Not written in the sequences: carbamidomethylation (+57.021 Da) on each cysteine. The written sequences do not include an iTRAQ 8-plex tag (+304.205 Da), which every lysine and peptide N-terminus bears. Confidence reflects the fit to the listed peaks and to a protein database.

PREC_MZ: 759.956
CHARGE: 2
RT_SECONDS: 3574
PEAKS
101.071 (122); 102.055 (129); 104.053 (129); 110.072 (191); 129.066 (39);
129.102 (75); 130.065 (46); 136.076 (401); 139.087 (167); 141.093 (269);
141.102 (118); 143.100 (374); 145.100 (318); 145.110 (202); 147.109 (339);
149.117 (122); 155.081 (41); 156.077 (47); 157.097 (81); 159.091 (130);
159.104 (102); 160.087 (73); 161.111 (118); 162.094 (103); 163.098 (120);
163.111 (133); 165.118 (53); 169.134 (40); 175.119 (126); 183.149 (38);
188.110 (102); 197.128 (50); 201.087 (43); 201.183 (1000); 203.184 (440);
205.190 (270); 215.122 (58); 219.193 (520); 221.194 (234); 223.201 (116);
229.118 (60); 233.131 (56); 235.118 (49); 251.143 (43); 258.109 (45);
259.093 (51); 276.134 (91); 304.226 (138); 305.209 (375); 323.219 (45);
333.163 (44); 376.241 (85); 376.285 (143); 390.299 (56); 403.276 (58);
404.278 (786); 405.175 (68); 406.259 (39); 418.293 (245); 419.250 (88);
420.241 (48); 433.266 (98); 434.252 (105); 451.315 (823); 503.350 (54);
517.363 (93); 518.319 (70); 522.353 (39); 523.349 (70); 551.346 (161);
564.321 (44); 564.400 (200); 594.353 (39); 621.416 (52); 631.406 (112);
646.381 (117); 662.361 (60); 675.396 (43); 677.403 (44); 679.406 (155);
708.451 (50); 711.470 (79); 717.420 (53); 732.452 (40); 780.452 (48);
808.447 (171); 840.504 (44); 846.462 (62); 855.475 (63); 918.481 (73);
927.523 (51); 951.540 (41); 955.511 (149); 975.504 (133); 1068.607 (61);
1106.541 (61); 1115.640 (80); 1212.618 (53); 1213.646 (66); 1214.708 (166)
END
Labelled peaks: 101.07 is imm Q, 102.06 is imm E, 305.21 is intact tag, 376.29 is a1, 404.28 is b1, 405.18 is int FQE, 451.32 is y1, 523.35 is a2, 551.35 is b2, 564.40 is y2, 679.41 is b3, 711.47 is y3, 780.45 is a4, 808.45 is b4, 840.50 is y4, 927.52 is a5, 951.54 is y5-NH3, 955.51 is b5, 1068.61 is b6, 1115.64 is y6
Putative IDs:
1) VFQEFIK [0.99]
Molecular formula: C59[13C]14H115N15[15N]2O17; Share of listed intensity explained: 28%; Bond coverage: 6 of 6; Source protein: Annexin A6 (ANXA6, P08133); Residues: 562-568; Precursor neutral mass: 1517.897 Da; Order not fixed by the main ion series: none

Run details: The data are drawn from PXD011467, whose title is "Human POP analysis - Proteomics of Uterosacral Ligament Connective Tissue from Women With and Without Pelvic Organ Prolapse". The sample was obtained from Homo sapiens. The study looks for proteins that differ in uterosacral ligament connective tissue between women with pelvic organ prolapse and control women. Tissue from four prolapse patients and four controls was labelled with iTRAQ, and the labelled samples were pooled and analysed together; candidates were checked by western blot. Conditions of this sample: material: uterosacral ligament connective tissue. The proteins had been digested by trypsin. Instrument | Q Exactive.